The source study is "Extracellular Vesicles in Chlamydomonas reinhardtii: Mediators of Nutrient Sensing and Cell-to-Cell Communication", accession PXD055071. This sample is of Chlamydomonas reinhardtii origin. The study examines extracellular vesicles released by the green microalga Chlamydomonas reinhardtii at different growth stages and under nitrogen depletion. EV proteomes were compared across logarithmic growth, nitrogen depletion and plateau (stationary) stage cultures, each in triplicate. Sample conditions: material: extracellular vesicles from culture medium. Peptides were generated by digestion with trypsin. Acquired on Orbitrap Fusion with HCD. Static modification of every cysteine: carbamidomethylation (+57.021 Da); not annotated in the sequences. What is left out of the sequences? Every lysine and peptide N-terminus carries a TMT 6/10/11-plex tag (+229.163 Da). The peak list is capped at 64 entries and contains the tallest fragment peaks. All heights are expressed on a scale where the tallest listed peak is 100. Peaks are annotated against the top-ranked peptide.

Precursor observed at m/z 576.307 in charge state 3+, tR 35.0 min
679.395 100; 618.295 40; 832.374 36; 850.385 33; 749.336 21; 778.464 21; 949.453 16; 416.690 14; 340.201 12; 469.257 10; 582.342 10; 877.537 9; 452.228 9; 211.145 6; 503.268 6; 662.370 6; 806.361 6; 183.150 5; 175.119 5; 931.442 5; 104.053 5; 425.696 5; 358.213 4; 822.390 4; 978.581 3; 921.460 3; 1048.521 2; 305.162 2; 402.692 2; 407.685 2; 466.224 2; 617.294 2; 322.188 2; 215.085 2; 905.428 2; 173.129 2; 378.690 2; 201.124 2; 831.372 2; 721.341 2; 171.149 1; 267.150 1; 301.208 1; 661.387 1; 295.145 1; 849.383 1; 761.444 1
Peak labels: immonium M 104.053, int(TV-CO) 173.129, y1 175.119, int(PL-CO) 183.150, int(TV) 201.124, int(PL) 211.145, int(FF-CO) 267.150, int(FF) 295.145, b1 301.208, y2-NH3 305.162, y2 322.188, y5(2+) 340.201, int(PLF) 358.213, y3-NH3 452.228, y3 469.257, b3 503.268, y4 582.342, b4 618.295, y5-NH3 662.370, y5 679.395, a5 721.341, b5 749.336, y6-NH3 761.444, y6 778.464, a6 822.390, b6-H2O 832.374, b6 850.385, y7 877.537, a7 921.460, b7-H2O 931.442, b7 949.453, y8 978.581, b8 1048.521
Match: ASDDMTVVPLFFR
Confidence: confident
Mods: only the fixed ones; Monoisotopic mass: 1725.8963 Da; Intensity explained: 90%; Cleavages seen: 11 of 12; From protein: Uncharacterized protein (CHLRE_02g077850v5, A0A2K3E0A7); Position in protein: 634-646; Organism: Chlamydomonas reinhardtii